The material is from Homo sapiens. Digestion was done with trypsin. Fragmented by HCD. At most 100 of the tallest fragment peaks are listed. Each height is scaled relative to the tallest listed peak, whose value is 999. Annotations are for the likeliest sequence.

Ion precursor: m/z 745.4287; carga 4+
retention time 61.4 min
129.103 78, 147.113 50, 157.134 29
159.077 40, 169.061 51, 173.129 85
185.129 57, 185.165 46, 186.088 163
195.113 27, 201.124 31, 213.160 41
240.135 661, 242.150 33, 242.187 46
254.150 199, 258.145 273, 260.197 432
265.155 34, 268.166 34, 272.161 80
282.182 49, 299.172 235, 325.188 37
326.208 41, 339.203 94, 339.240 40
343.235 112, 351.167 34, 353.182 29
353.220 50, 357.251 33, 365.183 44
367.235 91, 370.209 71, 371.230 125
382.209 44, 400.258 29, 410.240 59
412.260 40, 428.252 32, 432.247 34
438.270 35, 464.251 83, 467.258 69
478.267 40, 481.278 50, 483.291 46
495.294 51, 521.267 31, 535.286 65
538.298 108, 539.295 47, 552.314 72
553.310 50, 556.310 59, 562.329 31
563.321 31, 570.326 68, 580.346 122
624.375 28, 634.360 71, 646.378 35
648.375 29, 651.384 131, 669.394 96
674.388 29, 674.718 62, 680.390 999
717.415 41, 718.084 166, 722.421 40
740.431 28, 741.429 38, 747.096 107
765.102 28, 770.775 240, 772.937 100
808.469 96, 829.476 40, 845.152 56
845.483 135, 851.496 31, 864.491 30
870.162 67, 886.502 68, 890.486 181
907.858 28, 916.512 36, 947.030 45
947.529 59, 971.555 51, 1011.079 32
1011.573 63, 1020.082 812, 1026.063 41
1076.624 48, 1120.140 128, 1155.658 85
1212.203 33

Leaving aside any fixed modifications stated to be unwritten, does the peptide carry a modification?
No reportable modification.

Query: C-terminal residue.
That is lysine (K).

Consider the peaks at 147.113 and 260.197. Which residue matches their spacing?
The interval measures 113.084 and matches leucine or isoleucine (L/I), residue mass 113.084.

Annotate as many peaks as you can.
147.113,y1+ +K
260.197,y2+ +L
432.247,y4+ +GD
646.378,y6+ +TL
717.415,y7+ +A
845.483,y8+ +Q
916.512,y9+ +A
772.937,y15++
829.476,y16++ +L
886.502,y17++ +N
971.555,y19++ +GL
1020.082,y20++ +P
680.390,y20+++
1076.624,y21++ +L
718.084,y21+++
1120.140,y22++ +S
747.096,y22+++
1155.658,y23++ +A
770.775,y23+++
1212.203,y24++ +L
808.469,y24+++
870.162,y26+++ +GQ
907.858,y27+++ +L
159.077,b2+ +AS
258.145,b3+ +V
371.230,b4+ +L
428.252,b5+ +G
556.310,b6+ +Q
669.394,b7+ +L
740.431,b8+ +A
129.103,y1-H2O+
242.187,y2-H2O+
1011.079,y20-H2O++
1011.573,y20-NH3++
240.135,b3-H2O+
353.220,b4-H2O+
410.240,b5-H2O+
538.298,b6-H2O+
651.384,b7-H2O+
722.421,b8-H2O+
343.235,a4+
400.258,a5+
157.134,int. LA-CO
173.129,int. SL-CO
185.129,int. LA
185.165,int. VL-CO
186.088,int. GQ
201.124,int. SL
213.160,int. VL
242.150,int. QL
254.150,int. LAS-H2O
268.166,int. LPG
272.161,int. LAS
299.172,int. LGQ
370.209,int. GQLA
382.209,int. PGLN
412.260,int. LGQL
495.294,int. PGLNL
552.314,int. PGLNLG

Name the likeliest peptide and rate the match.
1. ASVLGQLASLPGLNLGSLKDKAQATLGDLK (confidence 99%)

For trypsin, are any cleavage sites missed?
Number missed: 2, directly after K19 and K21.

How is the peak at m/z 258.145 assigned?
The signal at m/z 258.145 is annotated b3+: the first 3 residues (ASV), charge 1+.

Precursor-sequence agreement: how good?
Calculated m/z 745.4276 implies an error of +1.5 ppm.